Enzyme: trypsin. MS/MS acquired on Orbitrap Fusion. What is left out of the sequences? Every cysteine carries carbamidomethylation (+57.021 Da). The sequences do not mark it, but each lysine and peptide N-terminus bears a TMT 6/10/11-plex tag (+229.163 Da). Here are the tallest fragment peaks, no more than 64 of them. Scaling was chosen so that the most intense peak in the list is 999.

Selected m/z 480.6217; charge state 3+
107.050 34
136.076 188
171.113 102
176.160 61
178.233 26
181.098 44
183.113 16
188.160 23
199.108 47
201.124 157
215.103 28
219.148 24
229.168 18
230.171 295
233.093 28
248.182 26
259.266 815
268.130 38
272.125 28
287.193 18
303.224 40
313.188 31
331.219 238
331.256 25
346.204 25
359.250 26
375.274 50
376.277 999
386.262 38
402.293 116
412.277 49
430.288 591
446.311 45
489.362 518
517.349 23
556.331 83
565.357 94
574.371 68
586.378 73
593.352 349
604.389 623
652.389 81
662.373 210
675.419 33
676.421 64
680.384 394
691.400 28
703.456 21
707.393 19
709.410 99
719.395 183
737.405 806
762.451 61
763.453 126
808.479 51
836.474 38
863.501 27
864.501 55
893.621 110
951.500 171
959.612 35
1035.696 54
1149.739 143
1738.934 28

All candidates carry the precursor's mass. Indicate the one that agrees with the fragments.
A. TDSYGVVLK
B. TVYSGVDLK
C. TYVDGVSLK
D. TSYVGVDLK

B, sequence TVYSGVDLK. Matched ions (b and y): 4 for A, 11 for B, 5 for C and 9 for D.

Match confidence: confident, 99%
Labelled peaks: 136.076: imm. Y, 215.103: internal VD, 230.171: whole tag, 272.125: internal GVD, 303.224: a1, 331.219: b1, 359.250: y1-NH3, 376.277: y1, 402.293: a2, 412.277: b2-H2O, 430.288: b2, 489.362: y2, 565.357: a3, 586.378: y3-H2O, 593.352: b3, 604.389: y3, 652.389: a4, 662.373: b4-H2O, 680.384: b4, 703.456: y4, 709.410: a5, 719.395: b5-H2O, 737.405: b5, 808.479: a6, 836.474: b6, 951.500: b7